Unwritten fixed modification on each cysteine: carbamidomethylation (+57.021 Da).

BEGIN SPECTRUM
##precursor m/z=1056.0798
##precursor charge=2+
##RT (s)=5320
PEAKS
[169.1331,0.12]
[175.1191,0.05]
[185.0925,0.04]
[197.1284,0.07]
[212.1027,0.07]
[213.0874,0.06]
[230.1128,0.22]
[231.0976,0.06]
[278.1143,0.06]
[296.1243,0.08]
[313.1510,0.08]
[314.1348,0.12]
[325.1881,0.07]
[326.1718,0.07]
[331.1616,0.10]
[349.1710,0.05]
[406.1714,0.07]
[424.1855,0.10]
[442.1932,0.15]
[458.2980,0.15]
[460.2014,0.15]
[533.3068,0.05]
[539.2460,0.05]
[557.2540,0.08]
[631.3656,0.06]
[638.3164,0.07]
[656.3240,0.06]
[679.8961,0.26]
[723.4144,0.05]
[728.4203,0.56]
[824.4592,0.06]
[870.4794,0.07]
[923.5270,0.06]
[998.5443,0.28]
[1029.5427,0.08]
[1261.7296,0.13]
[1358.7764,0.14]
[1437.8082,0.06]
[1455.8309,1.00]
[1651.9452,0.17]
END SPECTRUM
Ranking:
#1 ETTQPVPPPAAVVTHQPITK, 0.99
Theoretical neutral mass: 2110.1423 Da; Intensity explained: 82%; Bonds covered: 10 of 19; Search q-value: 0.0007; From protein: SH3 domain-containing protein (eps-8, A0A4V6M3U0); Residues: 569-588; Organism: Caenorhabditis elegans; Observed mass: 2110.145 Da
Labelled peaks:
1455.8309,y14+
728.4203,y14++
679.8961,y13++
230.1128,int(TQ)
1651.9452,y16+
458.2980,y4+
442.1932,b4-H2O+
460.2014,b4+
1358.7764,y13+
1261.7296,y12+
314.1348,b3-H2O+
169.1331,int(PV-CO)
331.1616,int(TTQ)
313.1510,int(TTQ-H2O)
557.2540,b5+
197.1284,int(PV)
212.1027,int(TQ-H2O)
638.3164,b6-H2O+
325.1881,int(QPV)
231.0976,b2+
656.3240,b6+
631.3656,y12++
824.4592,y7+
213.0874,b2-H2O+
1437.8082,y14-H2O+
923.5270,y8+
539.2460,b5-H2O+
723.4144,y6+
533.3068,int(PPPAAV)

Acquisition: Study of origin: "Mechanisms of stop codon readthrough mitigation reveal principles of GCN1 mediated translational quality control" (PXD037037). The study covers Caenorhabditis elegans and Homo sapiens. Digest: trypsin. Setup: Q Exactive HF, HCD.